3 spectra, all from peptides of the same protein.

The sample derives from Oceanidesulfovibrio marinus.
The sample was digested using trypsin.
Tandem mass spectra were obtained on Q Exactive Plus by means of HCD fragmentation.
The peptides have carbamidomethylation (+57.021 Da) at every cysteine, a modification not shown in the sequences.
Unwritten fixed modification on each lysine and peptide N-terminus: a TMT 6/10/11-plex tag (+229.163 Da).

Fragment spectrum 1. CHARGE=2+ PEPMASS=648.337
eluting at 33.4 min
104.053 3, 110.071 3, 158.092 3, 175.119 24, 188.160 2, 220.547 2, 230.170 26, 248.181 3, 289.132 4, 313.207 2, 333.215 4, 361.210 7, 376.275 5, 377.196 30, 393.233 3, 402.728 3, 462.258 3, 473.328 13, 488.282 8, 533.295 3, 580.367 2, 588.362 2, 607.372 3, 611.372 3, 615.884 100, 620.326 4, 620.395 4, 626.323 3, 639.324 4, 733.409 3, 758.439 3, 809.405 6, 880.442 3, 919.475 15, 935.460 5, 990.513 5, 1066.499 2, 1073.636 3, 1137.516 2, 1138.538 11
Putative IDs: {"MTASLADAMR": 0.99}
Interpreted peaks:
104.053 3 <M immonium>, 110.071 3 <unknown>, 158.092 3 <y1-NH3>, 175.119 24 <y1>, 188.160 2 <unknown>, 220.547 2 <unknown>, 230.170 26 <tag ion>, 248.181 3 <unknown>, 289.132 4 <y2-NH3>, 313.207 2 <unknown>, 333.215 4 <a1>, 361.210 7 <b1>, 376.275 5 <unknown>, 377.196 30 <y3>, 393.233 3 <unknown>, 402.728 3 <unknown>, 462.258 3 <b2>, 473.328 13 <unknown>, 488.282 8 <unknown>, 533.295 3 <b3>, 580.367 2 <unknown>, 588.362 2 <unknown>, 607.372 3 <unknown>, 611.372 3 <unknown>, 615.884 100 <unknown>, 620.326 4 <b4>, 620.395 4 <unknown>, 626.323 3 <unknown>, 639.324 4 <parent-H2O²⁺>, 733.409 3 <b5>, 758.439 3 <unknown>, 809.405 6 <unknown>, 880.442 3 <unknown>, 919.475 15 <b7>, 935.460 5 <y9>, 990.513 5 <b8>, 1066.499 2 <unknown>, 1073.636 3 <unknown>, 1137.516 2 <unknown>, 1138.538 11 <unknown>

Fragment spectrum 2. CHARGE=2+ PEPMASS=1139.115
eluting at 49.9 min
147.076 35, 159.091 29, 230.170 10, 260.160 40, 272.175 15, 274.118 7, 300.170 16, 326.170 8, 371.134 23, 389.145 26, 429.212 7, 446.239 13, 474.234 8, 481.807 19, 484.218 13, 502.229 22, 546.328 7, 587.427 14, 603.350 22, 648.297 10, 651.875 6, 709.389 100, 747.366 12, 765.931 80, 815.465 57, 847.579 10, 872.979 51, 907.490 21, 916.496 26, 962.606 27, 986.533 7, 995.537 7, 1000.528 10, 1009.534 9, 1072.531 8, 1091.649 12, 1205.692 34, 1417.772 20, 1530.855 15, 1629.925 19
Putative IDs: {"KFIDENPDLVN(+0.98)SWLQ": 0.99}
Interpreted peaks:
147.076 35 <y1>, 159.091 29 <W immonium>, 230.170 10 <tag ion>, 260.160 40 <y2>, 272.175 15 <int(WL-CO)>, 274.118 7 <int(SW)>, 300.170 16 <int(WL)>, 326.170 8 <int(PDL)>, 371.134 23 <int(N(+0.98)SW-H2O)>, 389.145 26 <int(N(+0.98)SW)>, 429.212 7 <y3-NH3>, 446.239 13 <y3>, 474.234 8 <unknown>, 481.807 19 <unknown>, 484.218 13 <unknown>, 502.229 22 <int(N(+0.98)SWL)>, 546.328 7 <unknown>, 587.427 14 <b1>, 603.350 22 <unknown>, 648.297 10 <y5>, 651.875 6 <b7²⁺>, 709.389 100 <b8²⁺>, 747.366 12 <y6>, 765.931 80 <b9²⁺>, 815.465 57 <b10²⁺>, 847.579 10 <b3>, 872.979 51 <b11²⁺>, 907.490 21 <b12-H2O²⁺>, 916.496 26 <b12²⁺>, 962.606 27 <b4>, 986.533 7 <unknown>, 995.537 7 <unknown>, 1000.528 10 <b13-H2O²⁺>, 1009.534 9 <b13²⁺>, 1072.531 8 <y9>, 1091.649 12 <b5>, 1205.692 34 <b6>, 1417.772 20 <b8>, 1530.855 15 <b9>, 1629.925 19 <b10>

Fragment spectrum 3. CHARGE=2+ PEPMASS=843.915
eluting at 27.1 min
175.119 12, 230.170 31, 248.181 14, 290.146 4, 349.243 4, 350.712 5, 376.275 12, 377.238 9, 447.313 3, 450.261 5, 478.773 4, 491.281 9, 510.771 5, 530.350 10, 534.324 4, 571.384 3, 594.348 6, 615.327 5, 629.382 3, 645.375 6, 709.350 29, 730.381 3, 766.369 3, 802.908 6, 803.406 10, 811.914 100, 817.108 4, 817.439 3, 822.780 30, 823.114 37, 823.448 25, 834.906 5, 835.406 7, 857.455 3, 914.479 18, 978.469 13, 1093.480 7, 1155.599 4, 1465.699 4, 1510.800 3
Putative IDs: {"FNW(+31.99)GPDDM(+15.99)AK": 0.90}
Interpreted peaks:
175.119 12 <unknown>, 230.170 31 <tag ion>, 248.181 14 <unknown>, 290.146 4 <unknown>, 349.243 4 <a1>, 350.712 5 <unknown>, 376.275 12 <y1>, 377.238 9 <b1>, 447.313 3 <y2>, 450.261 5 <unknown>, 478.773 4 <unknown>, 491.281 9 <b2>, 510.771 5 <unknown>, 530.350 10 <y3-CH4SO>, 534.324 4 <unknown>, 571.384 3 <unknown>, 594.348 6 <y3>, 615.327 5 <unknown>, 629.382 3 <unknown>, 645.375 6 <y4-CH4SO>, 709.350 29 <b3>, 730.381 3 <unknown>, 766.369 3 <b4>, 802.908 6 <unknown>, 803.406 10 <unknown>, 811.914 100 <parent-CH4SO²⁺>, 817.108 4 <unknown>, 817.439 3 <unknown>, 822.780 30 <unknown>, 823.114 37 <unknown>, 823.448 25 <unknown>, 834.906 5 <parent-H2O²⁺>, 835.406 7 <parent-NH3²⁺>, 857.455 3 <y6-CH4SO>, 914.479 18 <y7-CH4SO>, 978.469 13 <unknown>, 1093.480 7 <b7>, 1155.599 4 <unknown>, 1465.699 4 <unknown>, 1510.800 3 <unknown>

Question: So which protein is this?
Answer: Glycine betaine ABC transporter substrate-binding protein (DQK91_03140, A0A6P1ZJF1).

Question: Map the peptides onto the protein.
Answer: MTASLADAMR (173-182), FNWGPDDMAK (243-252), KFIDENPDLVNSWLQ (269-283).

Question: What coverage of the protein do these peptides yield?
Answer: Coverage: 35 of 283 residues, 12%.